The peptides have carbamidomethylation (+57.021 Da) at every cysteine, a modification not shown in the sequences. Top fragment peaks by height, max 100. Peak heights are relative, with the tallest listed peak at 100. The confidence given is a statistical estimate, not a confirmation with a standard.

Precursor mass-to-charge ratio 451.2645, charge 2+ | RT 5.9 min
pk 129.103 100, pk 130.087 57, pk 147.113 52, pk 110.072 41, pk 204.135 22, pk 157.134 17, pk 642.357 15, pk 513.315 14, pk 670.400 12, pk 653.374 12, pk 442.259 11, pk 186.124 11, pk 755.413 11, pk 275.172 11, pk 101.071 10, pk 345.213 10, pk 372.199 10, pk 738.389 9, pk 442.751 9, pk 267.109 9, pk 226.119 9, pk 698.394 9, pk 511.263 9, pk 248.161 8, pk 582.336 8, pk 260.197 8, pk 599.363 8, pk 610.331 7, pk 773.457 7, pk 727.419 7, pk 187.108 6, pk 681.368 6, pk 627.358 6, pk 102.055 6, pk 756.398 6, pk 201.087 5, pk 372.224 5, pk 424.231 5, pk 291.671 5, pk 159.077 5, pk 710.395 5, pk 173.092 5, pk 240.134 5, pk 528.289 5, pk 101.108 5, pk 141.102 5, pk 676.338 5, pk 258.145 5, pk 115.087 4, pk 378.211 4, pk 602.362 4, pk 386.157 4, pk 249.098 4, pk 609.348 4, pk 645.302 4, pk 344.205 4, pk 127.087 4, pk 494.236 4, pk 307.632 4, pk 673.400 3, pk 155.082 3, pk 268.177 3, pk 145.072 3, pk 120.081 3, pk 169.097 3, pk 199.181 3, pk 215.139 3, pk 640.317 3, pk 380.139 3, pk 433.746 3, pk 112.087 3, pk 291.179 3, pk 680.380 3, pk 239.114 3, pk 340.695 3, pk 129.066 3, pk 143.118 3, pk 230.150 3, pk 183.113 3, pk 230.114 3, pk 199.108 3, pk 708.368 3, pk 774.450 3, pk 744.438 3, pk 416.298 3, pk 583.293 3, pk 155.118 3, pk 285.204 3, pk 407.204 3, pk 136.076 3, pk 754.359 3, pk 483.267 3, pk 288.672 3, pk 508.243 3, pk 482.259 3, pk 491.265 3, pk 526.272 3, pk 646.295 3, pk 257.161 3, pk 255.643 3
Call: QGVRSVAGK
ID confidence: 99%
Molecular formula: C37H68N14O12
Theoretical neutral mass: 900.5141 Da
Intensity explained: 54%
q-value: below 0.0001
Source protein: ADP-ribosylation factor GTPase-activating protein 3 (Arfgap3, Q9D8S3)
Protein positions: 497-505
Observed mass: 900.514 Da
Matched peaks:
  147.113 y1 +K
  204.135 y2 +G
  275.172 y3 +A
  773.457 y8
  528.289 b5
  627.358 b6 +V
  698.394 b7 +A
  755.413 b8 +G
  378.211 b8(2+)
  129.103 y1-18
  130.087 y1-17
  186.124 y2-18
  187.108 y2-17
  258.145 y3-17
  599.363 y6-18
  424.231 b4-17
  511.263 b5-17
  255.643 b5-18(2+)
  609.348 b6-18
  610.331 b6-17
  680.380 b7-18
  681.368 b7-17
  340.695 b7-18(2+)
  738.389 b8-17
  101.071 a1
  257.161 a3
  670.400 a7
  727.419 a8
  442.259 precursor-18(2+)
  442.751 precursor-17(2+)
  101.108 Imm-K
  112.087 Imm-R-17

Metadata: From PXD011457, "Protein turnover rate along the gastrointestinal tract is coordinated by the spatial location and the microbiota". Origin (species): Mus musculus. Epithelial cells were lysed in boiling SDS buffer, digested with LysC by FASP and fractionated by SAX into pH fractions. Mucus samples were prepared by FASP with guanidinium chloride. Analysis was by nanoLC-MS/MS on a Q Exactive. Conditions of this sample: fraction: SAX fraction pH 11. Fragmentation: HCD.